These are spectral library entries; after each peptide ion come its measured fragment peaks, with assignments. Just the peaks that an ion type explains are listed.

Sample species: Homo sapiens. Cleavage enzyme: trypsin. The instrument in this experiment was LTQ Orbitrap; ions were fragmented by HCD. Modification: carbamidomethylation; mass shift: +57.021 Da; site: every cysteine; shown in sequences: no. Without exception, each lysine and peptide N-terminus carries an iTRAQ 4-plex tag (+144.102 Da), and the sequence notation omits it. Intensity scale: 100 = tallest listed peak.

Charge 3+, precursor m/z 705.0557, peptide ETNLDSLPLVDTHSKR
<pre>
110.071 | 52 <H immonium>
145.108 | 50 <whole tag>
158.091 | 11 <y1-NH3>
175.119 | 38 <y1>
183.148 | 16 <LP-CO internal>
211.143 | 13 <LP internal>
246.156 | 16 <a1>
386.731 | 100 <y5 2+>
425.238 | 13 <PLVD internal>
444.244 | 11 <y6 2+>
447.314 | 12 <y2>
489.242 | 55 <b3>
493.777 | 20 <y7 2+>
534.348 | 34 <y3>
574.330 | 12 <a4>
589.837 | 11 <y9-H2O 2+>
598.847 | 79 <y9 2+>
602.327 | 32 <b4>
671.404 | 17 <y4>
698.902 | 12 <y11 2+>
699.052 | 25 <precursor-H2O 3+>
717.354 | 46 <b5>
756.418 | 13 <y12 2+>
772.456 | 34 <y5>
786.378 | 29 <b6-H2O>
804.385 | 28 <b6>
887.477 | 17 <y6>
</pre>
Confidence in the match: very strong

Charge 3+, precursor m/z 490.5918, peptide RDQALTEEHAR
<pre>
151.111 | 15 <b1 2+>
158.093 | 12 <y1-NH3>
175.119 | 46 <y1>
192.111 | 6 <y3 2+>
208.624 | 50 <b2 2+>
209.104 | 10 <HA internal>
229.130 | 8 <y2-NH3>
246.157 | 27 <y2>
249.099 | 20 <EH-H2O internal>
264.140 | 16 <b3-NH3 2+>
267.109 | 7 <EH internal>
272.653 | 49 <b3 2+>
308.172 | 38 <b4 2+>
364.714 | 19 <b5 2+>
366.189 | 6 <y3-NH3>
383.216 | 84 <y3>
399.214 | 15 <b2-NH3>
406.233 | 40 <b6-H2O 2+>
415.238 | 7 <b6 2+>
416.241 | 78 <b2>
470.755 | 6 <b7-H2O 2+>
479.760 | 10 <b7 2+>
484.589 | 26 <precursor-H2O 3+>
494.248 | 21 <y4-H2O>
512.259 | 89 <y4>
516.305 | 11 <a3>
527.273 | 19 <b3-NH3>
544.301 | 43 <b3>
587.342 | 62 <a4>
598.311 | 20 <b4-NH3>
612.811 | 5 <b9 2+>
615.337 | 100 <b4>
623.291 | 18 <y5-H2O>
641.302 | 78 <y5>
700.427 | 25 <a5>
724.340 | 9 <y6-H2O>
725.330 | 7 <y6-NH3>
728.422 | 30 <b5>
742.350 | 89 <y6>
811.461 | 6 <b6-H2O>
855.435 | 7 <y7>
</pre>
Confidence in the match: very strong

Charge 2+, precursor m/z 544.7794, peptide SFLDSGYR
<pre>
112.087 | 4 <R-NH3 immonium>
120.081 | 8 <F immonium>
136.076 | 12 <Y immonium>
145.108 | 9 <whole tag>
158.092 | 5 <y1-NH3>
175.119 | 6 <y1>
204.148 | 3 <a1>
232.142 | 4 <b1>
321.155 | 2 <y2-NH3>
351.216 | 2 <a2>
379.211 | 7 <b2>
395.203 | 2 <y3>
464.223 | 3 <y4-H2O>
464.300 | 6 <a3>
465.207 | 7 <y4-NH3>
482.235 | 100 <y4>
492.295 | 7 <b3>
535.774 | 2 <precursor-H2O 2+>
580.239 | 2 <y5-NH3>
597.262 | 11 <y5>
607.322 | 28 <b4>
676.344 | 2 <b5-H2O>
710.347 | 9 <y6>
733.364 | 3 <b6-H2O>
751.373 | 4 <b6>
857.415 | 8 <y7>
</pre>
Confidence in the match: very strong